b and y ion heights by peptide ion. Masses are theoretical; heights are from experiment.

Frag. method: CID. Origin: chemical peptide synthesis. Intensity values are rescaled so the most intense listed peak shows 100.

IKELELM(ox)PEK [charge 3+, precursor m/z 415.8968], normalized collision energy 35
(147.11 4) y(1)
(186.12 1) b(3)^2
(187.11 5) y(3)^2
(242.19 7) b(2)
(260.63 14) y(4)^2
(276.16 1) y(2)
(307.18 14) b(5)^2
(317.17 34) y(5)^2
(363.72 15) b(6)^2
(371.23 5) b(3)
(373.21 100) y(3)
(381.69 4) y(6)^2
(437.24 17) b(7)^2
(438.23 11) y(7)^2
(484.31 9) b(4)
(502.75 7) y(8)^2
(520.24 34) y(4)
(550.29 6) b(9)^2
(566.80 58) y(9)^2
(613.36 21) b(5)
(633.33 23) y(5)
(726.44 7) b(6)
(762.37 2) y(6)
(873.48 3) b(7)
(875.45 1) y(7)
(970.53 1) b(8)
(1004.50 1) y(8)

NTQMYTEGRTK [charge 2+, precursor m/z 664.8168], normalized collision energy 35
(216.10 8) b(2)
(248.16 4) y(2)
(344.16 25) b(3)
(346.19 2) y(6)^2
(404.26 4) y(3)
(427.72 2) y(7)^2
(461.28 48) y(4)
(475.20 22) b(4)
(493.24 8) y(8)^2
(541.24 5) b(9)^2
(557.27 28) y(9)^2
(590.33 34) y(5)
(591.76 19) b(10)^2
(607.80 29) y(10)^2
(638.26 26) b(5)
(691.37 75) y(6)
(739.31 2) b(6)
(854.44 100) y(7)
(868.35 4) b(7)
(925.37 2) b(8)
(985.48 72) y(8)
(1081.47 15) b(9)
(1113.54 21) y(9)
(1182.52 7) b(10)
(1214.58 1) y(10)

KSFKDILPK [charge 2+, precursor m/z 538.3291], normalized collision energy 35
(216.13 3) b(2)
(244.17 62) y(2)
(246.15 1) b(4)^2
(293.18 1) y(5)^2
(357.23 8) y(6)^2
(357.25 8) y(3)
(360.21 1) b(6)^2
(363.20 2) b(3)
(430.77 5) y(7)^2
(465.28 16) b(8)^2
(470.33 51) y(4)
(474.28 49) y(8)^2
(491.30 11) b(4)
(585.36 13) y(5)
(606.32 23) b(5)
(713.46 10) y(6)
(719.41 7) b(6)
(832.49 100) b(7)
(860.52 20) y(7)
(929.55 10) b(8)
(947.56 63) y(8)

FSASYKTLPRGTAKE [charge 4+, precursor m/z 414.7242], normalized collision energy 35
(148.06 2) y(1)
(174.10 1) y(3)^2
(221.13 1) y(6)^3
(235.11 2) b(2)
(253.13 1) y(5)^2
(253.48 1) y(7)^3
(276.16 1) y(2)
(291.17 1) y(8)^3
(306.14 1) b(3)
(324.85 1) y(9)^3
(331.19 1) y(6)^2
(342.67 1) b(6)^2
(347.19 1) y(3)
(367.55 1) y(10)^3
(379.71 6) y(7)^2
(384.55 1) b(10)^3
(393.18 1) b(4)
(393.20 1) b(7)^2
(403.55 1) b(11)^3
(421.91 1) y(11)^3
(436.25 2) y(8)^2
(437.23 1) b(12)^3
(449.74 1) b(8)^2
(450.92 4) y(12)^3
(460.91 1) b(13)^3
(474.60 40) y(13)^3
(486.78 7) y(9)^2
(498.26 13) b(9)^2
(503.61 100) y(14)^3
(503.61 100) b(14)^3
(550.82 2) y(10)^2
(556.24 1) b(5)
(576.31 1) b(10)^2
(632.36 1) y(11)^2
(655.35 1) b(12)^2
(661.36 1) y(6)
(675.87 1) y(12)^2
(684.34 1) b(6)
(690.87 2) b(13)^2
(711.39 1) y(13)^2
(758.42 1) y(7)
(785.38 1) b(7)
(871.50 1) y(8)
(898.47 1) b(8)
(972.55 1) y(9)

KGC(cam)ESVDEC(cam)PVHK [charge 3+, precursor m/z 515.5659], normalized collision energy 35
(147.11 2) y(1)
(186.12 1) b(2)
(238.10 1) b(4)^2
(240.65 7) y(4)^2
(281.62 5) b(5)^2
(284.17 14) y(2)
(320.67 24) y(5)^2
(331.15 1) b(6)^2
(346.15 3) b(3)
(383.24 4) y(3)
(385.19 27) y(6)^2
(388.67 3) b(7)^2
(442.70 28) y(7)^2
(453.19 15) b(8)^2
(475.20 9) b(4)
(480.29 100) y(4)
(492.23 5) y(8)^2
(533.20 4) b(9)^2
(535.75 6) y(9)^2
(562.23 28) b(5)
(581.73 1) b(10)^2
(600.27 3) y(10)^2
(631.26 2) b(11)^2
(640.32 37) y(5)
(661.30 44) b(6)
(680.29 4) y(11)^2
(699.79 53) b(12)^2
(708.80 71) y(12)^2
(769.37 22) y(6)
(776.32 61) b(7)
(884.39 34) y(7)
(905.37 29) b(8)
(983.46 2) y(8)
(1065.40 7) b(9)
(1070.49 1) y(9)
(1162.45 1) b(10)
(1199.54 1) y(10)
(1261.52 4) b(11)

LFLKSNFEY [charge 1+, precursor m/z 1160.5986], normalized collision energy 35
(374.24 8) b(3)
(458.19 2) y(3)
(502.34 9) b(4)
(572.24 4) y(4)
(589.37 27) b(5)
(659.27 3) y(5)
(703.41 25) b(6)
(787.36 52) y(6)
(850.48 69) b(7)
(900.45 50) y(7)
(979.52 100) b(8)
(1047.51 5) y(8)